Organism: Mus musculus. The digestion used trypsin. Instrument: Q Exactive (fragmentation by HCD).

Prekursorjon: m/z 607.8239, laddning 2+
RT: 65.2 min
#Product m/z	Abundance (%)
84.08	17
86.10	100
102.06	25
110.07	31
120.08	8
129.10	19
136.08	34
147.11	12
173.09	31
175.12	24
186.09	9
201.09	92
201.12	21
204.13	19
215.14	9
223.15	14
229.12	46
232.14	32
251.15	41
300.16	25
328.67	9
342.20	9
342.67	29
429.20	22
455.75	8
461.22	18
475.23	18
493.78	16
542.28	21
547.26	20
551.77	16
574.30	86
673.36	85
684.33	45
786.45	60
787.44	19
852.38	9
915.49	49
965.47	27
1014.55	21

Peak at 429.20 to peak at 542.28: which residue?
The two peaks differ by 113.08; this matches leucine or isoleucine (L/I), residue mass 113.08.

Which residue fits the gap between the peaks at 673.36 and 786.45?
It works out to 113.09, which fits leucine or isoleucine (L/I) (residue mass 113.08).

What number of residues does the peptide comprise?
11 residues.

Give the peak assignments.
ion	m/z
imm. L/I	86.10
imm. E	102.06
a2	173.09
y1	175.12
b2	201.09
internal EV-CO	201.12
internal EV	229.12
y2	232.14
b3	300.16
internal VEL	342.20
b4	429.20
y4	475.23
b5	542.28
y5	574.30
y6	673.36
y7	786.45
y8	915.49
y9	1014.55

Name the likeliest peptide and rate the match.
AEVELVVQDGR (prob. 0.99)